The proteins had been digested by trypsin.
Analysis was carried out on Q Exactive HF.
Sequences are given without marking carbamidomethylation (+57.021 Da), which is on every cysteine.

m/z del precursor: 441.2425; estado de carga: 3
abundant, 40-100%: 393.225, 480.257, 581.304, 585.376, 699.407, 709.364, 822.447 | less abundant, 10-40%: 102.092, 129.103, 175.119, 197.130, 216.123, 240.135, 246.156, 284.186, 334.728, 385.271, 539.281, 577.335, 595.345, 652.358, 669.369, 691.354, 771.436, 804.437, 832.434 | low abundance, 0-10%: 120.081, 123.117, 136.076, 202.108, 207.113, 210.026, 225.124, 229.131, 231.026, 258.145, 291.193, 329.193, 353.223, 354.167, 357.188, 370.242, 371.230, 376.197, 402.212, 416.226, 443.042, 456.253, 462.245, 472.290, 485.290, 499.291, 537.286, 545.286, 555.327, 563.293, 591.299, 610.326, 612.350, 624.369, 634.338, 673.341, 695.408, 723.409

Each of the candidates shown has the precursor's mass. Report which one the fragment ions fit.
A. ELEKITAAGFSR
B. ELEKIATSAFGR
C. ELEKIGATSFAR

Choice C, ELEKIGATSFAR.

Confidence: secure
Labelled peaks: [(120.081, "immonium F"), (175.119, "y1"), (225.124, "b2-H2O"), (229.131, "y2-NH3"), (240.135, "internal EK-H2O"), (246.156, "y2"), (258.145, "internal EK"), (354.167, "b3-H2O"), (370.242, "internal KIGA"), (371.230, "internal LEK"), (376.197, "y3-NH3"), (393.225, "y3"), (462.245, "y4-H2O"), (480.257, "y4"), (563.293, "y5-H2O"), (581.304, "y5"), (595.345, "b5-H2O"), (634.338, "y6-H2O"), (691.354, "y7-H2O"), (709.364, "y7"), (723.409, "b7-H2O"), (804.437, "y8-H2O"), (822.447, "y8")]